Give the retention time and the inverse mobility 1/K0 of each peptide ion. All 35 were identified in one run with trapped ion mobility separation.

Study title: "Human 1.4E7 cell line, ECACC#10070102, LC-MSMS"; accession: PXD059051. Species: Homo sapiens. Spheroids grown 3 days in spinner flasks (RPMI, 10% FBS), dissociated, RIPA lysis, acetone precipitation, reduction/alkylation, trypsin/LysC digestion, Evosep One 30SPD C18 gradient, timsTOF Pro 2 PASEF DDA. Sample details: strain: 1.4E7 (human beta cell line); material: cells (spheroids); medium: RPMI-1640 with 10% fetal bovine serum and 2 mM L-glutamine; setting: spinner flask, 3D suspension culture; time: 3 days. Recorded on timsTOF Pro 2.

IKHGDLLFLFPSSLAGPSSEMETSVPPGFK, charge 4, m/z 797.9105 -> 1/K0 0.974, RT 41.5 min
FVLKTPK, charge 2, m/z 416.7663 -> 1/K0 0.784, RT 14.7 min
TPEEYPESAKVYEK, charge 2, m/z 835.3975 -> 1/K0 1.055, RT 13.8 min
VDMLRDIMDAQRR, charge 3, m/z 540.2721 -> 1/K0 0.790, RT 30.5 min
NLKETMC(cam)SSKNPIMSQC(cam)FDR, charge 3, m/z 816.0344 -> 1/K0 0.926, RT 22.6 min
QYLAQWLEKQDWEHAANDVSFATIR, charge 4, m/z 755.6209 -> 1/K0 0.935, RT 39.2 min
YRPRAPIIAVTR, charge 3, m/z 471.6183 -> 1/K0 0.793, RT 16.5 min
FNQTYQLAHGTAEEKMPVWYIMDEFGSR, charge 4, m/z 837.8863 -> 1/K0 0.996, RT 41.1 min
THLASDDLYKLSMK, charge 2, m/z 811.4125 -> 1/K0 1.083, RT 23.4 min
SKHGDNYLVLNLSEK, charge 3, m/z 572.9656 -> 1/K0 0.783, RT 23.9 min
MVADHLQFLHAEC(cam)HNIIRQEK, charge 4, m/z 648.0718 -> 1/K0 0.872, RT 24.3 min
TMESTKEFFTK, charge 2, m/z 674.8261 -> 1/K0 0.964, RT 18.5 min
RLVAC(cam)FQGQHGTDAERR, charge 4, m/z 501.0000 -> 1/K0 0.774, RT 10.1 min
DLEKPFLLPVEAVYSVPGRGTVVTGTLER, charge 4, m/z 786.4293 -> 1/K0 1.018, RT 40.7 min
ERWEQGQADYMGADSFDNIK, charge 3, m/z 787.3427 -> 1/K0 0.990, RT 28.1 min
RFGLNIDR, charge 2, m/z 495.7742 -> 1/K0 0.822, RT 19.1 min
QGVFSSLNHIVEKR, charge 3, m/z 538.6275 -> 1/K0 0.767, RT 25.8 min
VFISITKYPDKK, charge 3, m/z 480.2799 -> 1/K0 0.759, RT 19.5 min
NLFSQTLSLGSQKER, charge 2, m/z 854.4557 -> 1/K0 1.141, RT 31.1 min
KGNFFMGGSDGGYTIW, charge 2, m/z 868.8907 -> 1/K0 1.085, RT 39.2 min
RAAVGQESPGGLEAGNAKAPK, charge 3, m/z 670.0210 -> 1/K0 0.950, RT 10.1 min
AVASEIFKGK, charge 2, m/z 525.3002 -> 1/K0 0.854, RT 15.6 min
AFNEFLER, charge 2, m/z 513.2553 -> 1/K0 0.831, RT 27.2 min
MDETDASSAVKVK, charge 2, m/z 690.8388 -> 1/K0 0.971, RT 11.2 min
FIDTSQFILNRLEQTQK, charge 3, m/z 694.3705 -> 1/K0 0.881, RT 37.5 min
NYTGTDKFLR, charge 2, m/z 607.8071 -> 1/K0 0.917, RT 15.8 min
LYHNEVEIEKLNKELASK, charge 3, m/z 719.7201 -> 1/K0 0.947, RT 22.9 min
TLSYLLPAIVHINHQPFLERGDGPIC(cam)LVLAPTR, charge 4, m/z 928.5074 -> 1/K0 1.041, RT 42.0 min
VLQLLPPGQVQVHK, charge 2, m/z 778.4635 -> 1/K0 1.047, RT 28.7 min
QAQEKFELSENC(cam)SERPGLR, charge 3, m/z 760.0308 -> 1/K0 0.966, RT 17.2 min
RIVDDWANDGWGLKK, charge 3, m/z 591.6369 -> 1/K0 0.858, RT 27.3 min
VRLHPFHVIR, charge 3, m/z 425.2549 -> 1/K0 0.789, RT 15.1 min
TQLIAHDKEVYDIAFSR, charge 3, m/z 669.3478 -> 1/K0 0.889, RT 28.4 min
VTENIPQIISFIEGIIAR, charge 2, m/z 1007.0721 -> 1/K0 1.175, RT 42.5 min
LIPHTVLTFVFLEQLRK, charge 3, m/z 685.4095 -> 1/K0 0.939, RT 42.0 min